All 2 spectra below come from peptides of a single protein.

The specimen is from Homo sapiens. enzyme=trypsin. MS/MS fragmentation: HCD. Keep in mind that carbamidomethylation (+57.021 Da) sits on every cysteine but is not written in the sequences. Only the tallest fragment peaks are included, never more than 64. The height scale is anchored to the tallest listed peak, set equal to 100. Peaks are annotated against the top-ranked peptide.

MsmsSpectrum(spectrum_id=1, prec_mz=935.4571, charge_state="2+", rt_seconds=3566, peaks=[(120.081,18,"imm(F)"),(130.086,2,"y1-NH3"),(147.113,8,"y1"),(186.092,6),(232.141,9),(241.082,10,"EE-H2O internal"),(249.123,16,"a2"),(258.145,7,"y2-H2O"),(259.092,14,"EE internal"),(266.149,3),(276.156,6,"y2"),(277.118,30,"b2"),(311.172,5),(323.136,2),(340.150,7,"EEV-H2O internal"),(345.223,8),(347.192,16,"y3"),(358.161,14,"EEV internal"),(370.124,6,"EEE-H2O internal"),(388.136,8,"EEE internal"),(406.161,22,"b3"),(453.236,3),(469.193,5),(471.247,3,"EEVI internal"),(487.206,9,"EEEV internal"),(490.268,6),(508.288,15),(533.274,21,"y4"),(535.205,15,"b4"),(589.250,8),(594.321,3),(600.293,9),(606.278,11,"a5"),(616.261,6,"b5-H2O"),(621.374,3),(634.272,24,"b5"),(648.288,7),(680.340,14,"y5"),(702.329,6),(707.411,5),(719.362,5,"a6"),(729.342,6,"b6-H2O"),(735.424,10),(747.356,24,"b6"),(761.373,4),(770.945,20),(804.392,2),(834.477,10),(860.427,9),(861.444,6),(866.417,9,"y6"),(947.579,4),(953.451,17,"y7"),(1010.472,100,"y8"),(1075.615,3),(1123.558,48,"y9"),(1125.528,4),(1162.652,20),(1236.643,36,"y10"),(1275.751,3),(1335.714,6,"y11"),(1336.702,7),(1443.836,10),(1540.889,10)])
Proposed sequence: FEEEVIIGSWFWAEK, near certain, 99%

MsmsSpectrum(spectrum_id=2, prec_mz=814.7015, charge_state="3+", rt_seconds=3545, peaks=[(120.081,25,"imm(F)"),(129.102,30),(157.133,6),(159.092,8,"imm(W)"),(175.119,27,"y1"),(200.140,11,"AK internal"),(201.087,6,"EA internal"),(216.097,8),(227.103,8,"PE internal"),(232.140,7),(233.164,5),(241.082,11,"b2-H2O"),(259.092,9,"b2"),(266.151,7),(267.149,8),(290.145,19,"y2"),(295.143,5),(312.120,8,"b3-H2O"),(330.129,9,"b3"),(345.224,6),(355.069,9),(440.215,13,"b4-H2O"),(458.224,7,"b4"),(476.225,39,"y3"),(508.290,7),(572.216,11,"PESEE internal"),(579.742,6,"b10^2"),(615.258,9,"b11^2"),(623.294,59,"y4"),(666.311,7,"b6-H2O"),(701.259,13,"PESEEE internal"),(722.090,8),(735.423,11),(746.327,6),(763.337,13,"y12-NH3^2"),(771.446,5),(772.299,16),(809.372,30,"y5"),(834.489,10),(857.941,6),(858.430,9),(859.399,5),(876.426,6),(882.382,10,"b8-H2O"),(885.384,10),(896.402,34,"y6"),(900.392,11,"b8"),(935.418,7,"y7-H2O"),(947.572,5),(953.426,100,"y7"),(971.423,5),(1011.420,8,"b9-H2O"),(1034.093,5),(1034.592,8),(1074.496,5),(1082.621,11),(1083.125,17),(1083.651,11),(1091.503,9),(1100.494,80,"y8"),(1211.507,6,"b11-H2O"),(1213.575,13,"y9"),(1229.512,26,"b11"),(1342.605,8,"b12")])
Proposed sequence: EEAKPESEEEAIFGSWFWDR, near certain, 99%

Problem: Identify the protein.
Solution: G-protein coupled receptor-associated sorting protein 2 (GPRASP2, Q96D09).

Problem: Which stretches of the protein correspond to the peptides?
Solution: FEEEVIIGSWFWAEK (381-395), EEAKPESEEEAIFGSWFWDR (437-456).

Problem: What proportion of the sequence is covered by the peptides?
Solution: Coverage = 35/838 residues = 4%.